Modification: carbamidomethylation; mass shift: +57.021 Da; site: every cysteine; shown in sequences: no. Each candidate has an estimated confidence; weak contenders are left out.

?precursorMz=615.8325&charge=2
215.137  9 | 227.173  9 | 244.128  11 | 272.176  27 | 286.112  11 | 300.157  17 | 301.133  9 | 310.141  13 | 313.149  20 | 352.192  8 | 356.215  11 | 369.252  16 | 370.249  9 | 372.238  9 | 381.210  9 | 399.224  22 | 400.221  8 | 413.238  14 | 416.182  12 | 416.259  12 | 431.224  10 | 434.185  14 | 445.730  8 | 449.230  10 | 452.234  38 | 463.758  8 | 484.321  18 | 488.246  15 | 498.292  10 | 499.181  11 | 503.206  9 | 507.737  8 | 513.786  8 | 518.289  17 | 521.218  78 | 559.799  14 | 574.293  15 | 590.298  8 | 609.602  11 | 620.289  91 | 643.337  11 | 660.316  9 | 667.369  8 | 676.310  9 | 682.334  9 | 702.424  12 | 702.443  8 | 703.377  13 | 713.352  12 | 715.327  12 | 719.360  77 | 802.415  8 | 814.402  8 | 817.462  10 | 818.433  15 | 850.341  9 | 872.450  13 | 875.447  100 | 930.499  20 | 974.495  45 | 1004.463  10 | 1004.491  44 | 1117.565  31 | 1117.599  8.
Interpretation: ILEGVVVSDKGD
Estimated probability: 99%
Also possible: none found
Mods: none
Formula: C53H91N13O20
Monoisotopic mass: 1229.6503 Da
Precursor error: +0.1 ppm
Explained intensity: 46%
Backbone bonds with an ion: 8 of 11
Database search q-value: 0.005
Taxon: Caulobacter vibrioides
Residues the ladder does not order: D9-D12
Peak assignments: y4 (434.185), y5 (521.218), y6 (620.289), y7 (719.360), y8 (818.433), y9 (875.447), y10 (1004.491), y11 (1117.565), b2 (227.173), b3 (356.215), b4 (413.238), y4-H2O (416.182), y5-H2O (503.206), int(DK) (244.128), int(LEGV) (399.224)

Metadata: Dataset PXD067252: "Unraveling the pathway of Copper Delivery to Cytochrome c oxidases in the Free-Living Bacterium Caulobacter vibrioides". The analysed material came from Caulobacter vibrioides NA1000. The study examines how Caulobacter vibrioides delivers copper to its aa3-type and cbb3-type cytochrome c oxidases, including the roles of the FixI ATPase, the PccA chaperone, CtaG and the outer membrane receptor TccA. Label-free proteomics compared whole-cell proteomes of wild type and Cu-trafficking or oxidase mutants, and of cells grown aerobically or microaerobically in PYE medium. Experimental condition: strain: NA1000; material: whole cells. Proteins were cut into peptides with trypsin. Acquired on timsTOF Pro.